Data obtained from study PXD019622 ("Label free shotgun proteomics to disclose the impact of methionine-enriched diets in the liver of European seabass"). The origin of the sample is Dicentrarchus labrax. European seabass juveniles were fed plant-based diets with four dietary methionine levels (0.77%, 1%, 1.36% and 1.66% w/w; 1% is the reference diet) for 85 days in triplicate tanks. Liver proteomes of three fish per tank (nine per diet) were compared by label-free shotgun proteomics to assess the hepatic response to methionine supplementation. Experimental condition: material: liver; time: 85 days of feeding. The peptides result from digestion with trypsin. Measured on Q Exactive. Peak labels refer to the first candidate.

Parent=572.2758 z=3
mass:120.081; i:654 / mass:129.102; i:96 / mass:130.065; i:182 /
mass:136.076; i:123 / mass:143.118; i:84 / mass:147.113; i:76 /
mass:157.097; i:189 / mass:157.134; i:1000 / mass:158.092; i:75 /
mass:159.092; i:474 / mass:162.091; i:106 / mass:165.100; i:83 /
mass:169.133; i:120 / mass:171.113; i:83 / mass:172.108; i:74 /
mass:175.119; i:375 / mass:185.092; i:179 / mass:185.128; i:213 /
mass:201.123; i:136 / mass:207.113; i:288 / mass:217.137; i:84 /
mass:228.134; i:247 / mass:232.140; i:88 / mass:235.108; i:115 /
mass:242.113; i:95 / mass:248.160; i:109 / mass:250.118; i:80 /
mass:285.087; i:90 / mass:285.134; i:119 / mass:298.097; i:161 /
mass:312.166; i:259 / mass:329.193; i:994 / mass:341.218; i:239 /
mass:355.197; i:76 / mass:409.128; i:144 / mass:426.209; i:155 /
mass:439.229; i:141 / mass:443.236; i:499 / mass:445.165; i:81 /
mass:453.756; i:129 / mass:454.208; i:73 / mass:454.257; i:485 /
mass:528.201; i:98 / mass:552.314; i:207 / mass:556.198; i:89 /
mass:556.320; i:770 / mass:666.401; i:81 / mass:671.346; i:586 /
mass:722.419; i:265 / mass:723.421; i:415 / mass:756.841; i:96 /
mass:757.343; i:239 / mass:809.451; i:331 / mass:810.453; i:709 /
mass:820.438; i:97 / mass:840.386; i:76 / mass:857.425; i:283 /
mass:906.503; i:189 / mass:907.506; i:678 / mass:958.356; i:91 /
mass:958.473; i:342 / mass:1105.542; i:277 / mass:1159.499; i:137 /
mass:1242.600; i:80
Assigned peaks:
| m/z | ion |
|---|---|
| 120.081 | Imm-F |
| 157.134 | a_2+ |
| 158.092 | y_1-NH3+ |
| 159.092 | Imm-W |
| 165.100 | y_3++ |
| 175.119 | y_1+ |
| 185.128 | b_2+ |
| 228.134 | int(LN) |
| 232.140 | y_2+ |
| 285.134 | int(HF) |
| 298.097 | int(C(+57.02)H) |
| 312.166 | y_3-NH3+ |
| 329.193 | y_3+ |
| 426.209 | y_4-NH3+ |
| 443.236 | y_4+ |
| 445.165 | int(C(+57.02)HF) |
| 556.320 | y_5+ |
| 671.346 | y_6+ |
| 756.841 | y_12-H2O++ |
| 757.343 | b_6+ |
| 840.386 | b_7-H2O+ |
| 857.425 | y_7+ |
| 958.473 | y_8+ |
| 1105.542 | y_9+ |
| 1159.499 | b_9+ |
| 1242.600 | y_10+ |
Top hit: ALQC(+57.02)HFTWDLNPGR
ID confidence: 0.99
Molecular formula: C76H111N23O21S; Matched intensity: 55%; Bond coverage: 11 of 13; Observed mass: 1713.806 Da; Order not shown by the fragments: A1-L2, Q3-C4
Further peaks fit a co-eluting peptide: FSPSGLLYTR (2+, m/z 570.81): b_2+ 235.108, y_3+ 439.229, y_4+ 552.314, y_6+ 722.419, y_7+ 809.451, y_8+ 906.503